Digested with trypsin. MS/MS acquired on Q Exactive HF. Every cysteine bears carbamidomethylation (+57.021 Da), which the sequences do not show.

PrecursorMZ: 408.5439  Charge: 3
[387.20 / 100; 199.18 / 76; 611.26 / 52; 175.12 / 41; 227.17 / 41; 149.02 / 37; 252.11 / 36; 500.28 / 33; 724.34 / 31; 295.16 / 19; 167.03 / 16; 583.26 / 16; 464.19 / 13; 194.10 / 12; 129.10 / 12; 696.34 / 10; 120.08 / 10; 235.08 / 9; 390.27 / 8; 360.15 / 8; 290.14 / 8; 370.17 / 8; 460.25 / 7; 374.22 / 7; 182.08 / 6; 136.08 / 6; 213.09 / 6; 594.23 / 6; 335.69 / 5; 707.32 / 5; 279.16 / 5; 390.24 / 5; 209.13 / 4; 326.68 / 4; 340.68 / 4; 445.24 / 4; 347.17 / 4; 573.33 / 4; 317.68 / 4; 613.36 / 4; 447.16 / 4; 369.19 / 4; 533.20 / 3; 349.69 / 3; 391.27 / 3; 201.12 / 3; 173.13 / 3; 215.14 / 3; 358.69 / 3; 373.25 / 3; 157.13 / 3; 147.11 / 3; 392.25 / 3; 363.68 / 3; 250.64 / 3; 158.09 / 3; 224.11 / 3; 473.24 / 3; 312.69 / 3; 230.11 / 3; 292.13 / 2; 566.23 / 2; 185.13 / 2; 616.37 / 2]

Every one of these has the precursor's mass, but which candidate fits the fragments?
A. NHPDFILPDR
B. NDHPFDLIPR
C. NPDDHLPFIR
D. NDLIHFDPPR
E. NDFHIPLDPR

A, i.e. NHPDFILPDR. Series b and y, matched ions: 11 for A, 4 for B, 1 for C, 1 for D and 6 for E.

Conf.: high, 99%
Annotation: F immonium = 120.08 | y1-NH3 = 158.09 | y1 = 175.12 | y3++ = 194.10 | IL-CO internal = 199.18 | PD internal = 213.09 | a2 = 224.11 | IL internal = 227.17 | b2-NH3 = 235.08 | y4++ = 250.64 | b2 = 252.11 | y2 = 290.14 | PDF internal = 360.15 | y3-H2O = 369.19 | y3-NH3 = 370.17 | y3 = 387.20 | b4-NH3 = 447.16 | b4 = 464.19 | PDFI internal = 473.24 | y4 = 500.28 | a5 = 583.26 | b5-NH3 = 594.23 | b5 = 611.26 | y5 = 613.36 | a6 = 696.34 | b6-NH3 = 707.32 | b6 = 724.34